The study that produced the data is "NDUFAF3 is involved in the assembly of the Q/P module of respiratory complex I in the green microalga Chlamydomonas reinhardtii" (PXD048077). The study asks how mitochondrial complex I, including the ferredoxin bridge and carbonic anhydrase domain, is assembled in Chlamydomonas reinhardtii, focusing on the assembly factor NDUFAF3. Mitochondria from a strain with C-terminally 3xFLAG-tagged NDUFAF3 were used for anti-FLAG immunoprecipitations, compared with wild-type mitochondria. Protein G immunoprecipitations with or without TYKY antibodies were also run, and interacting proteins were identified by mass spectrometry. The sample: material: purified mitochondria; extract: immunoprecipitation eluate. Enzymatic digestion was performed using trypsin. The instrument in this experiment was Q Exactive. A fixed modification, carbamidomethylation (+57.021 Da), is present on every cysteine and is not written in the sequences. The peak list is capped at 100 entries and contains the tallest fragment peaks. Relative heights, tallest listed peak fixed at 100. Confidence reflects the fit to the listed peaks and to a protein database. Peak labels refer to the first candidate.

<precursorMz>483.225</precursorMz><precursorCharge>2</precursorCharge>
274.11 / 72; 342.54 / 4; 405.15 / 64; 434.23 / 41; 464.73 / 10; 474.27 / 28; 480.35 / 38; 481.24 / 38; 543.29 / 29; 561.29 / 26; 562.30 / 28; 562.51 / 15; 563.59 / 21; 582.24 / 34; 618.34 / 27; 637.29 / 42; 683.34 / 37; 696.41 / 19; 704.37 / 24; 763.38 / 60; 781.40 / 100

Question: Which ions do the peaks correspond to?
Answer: b3 at 274.11, b4 at 405.15, y7 at 763.38, y5-18 at 543.29, y4 at 474.27, y5 at 561.29

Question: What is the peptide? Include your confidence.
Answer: SDAMSEGLR [secure, 98%]

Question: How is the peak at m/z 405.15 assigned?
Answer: m/z 405.15 is labelled b4, which refers to the first 4 residues (SDAM), charge 1+.